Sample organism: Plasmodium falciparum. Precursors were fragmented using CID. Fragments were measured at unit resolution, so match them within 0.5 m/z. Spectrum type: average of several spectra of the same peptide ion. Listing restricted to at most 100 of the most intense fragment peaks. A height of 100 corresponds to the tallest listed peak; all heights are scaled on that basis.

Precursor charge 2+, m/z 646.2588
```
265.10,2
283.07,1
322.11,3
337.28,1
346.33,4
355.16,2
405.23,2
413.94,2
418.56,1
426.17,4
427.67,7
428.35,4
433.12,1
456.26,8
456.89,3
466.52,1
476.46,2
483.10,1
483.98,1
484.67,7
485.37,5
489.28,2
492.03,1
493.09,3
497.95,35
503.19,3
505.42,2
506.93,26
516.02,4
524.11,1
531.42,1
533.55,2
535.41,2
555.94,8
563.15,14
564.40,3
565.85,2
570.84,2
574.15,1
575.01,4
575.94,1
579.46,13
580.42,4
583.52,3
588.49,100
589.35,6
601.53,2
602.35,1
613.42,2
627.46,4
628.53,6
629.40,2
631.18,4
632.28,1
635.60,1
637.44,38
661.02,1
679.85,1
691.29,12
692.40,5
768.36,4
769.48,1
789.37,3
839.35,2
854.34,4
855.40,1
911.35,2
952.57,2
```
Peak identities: y4+ = 503.19; y5+ +Q = 631.18; y6+ +H = 768.36; y8++ +EA = 484.67; b6+ = 789.37; b9++ +YGT = 555.94; y3-H2O+ = 322.11; b3-H3PO4+ = 355.16; b4-H3PO4+ = 426.17; b6-H3PO4+ = 691.29; b6-H3PO4++ = 346.33; b7-H3PO4+ = 854.34; b7-H3PO4++ = 427.67; b8-H3PO4++ = 456.26; b9-H3PO4++ or b4-NH3+ = 506.93; b5-H3PO4+ or y9++ = 563.15; precursor-H2O++ = 637.44; y5+ iso1 = 632.28; b6-H3PO4+ iso1 = 692.40; y6+ iso1 = 769.48; b7-H3PO4+ iso1 = 855.40
Best hit: S[Phospho]REAHQYGTY, very strong
Modified residues: phosphorylation on S1
Calculated monoisotopic mass: 1290.5030 Da
Bond coverage: 5 of 9
Residues the ladder does not order: S1-R2, E3-A4, Y7-T9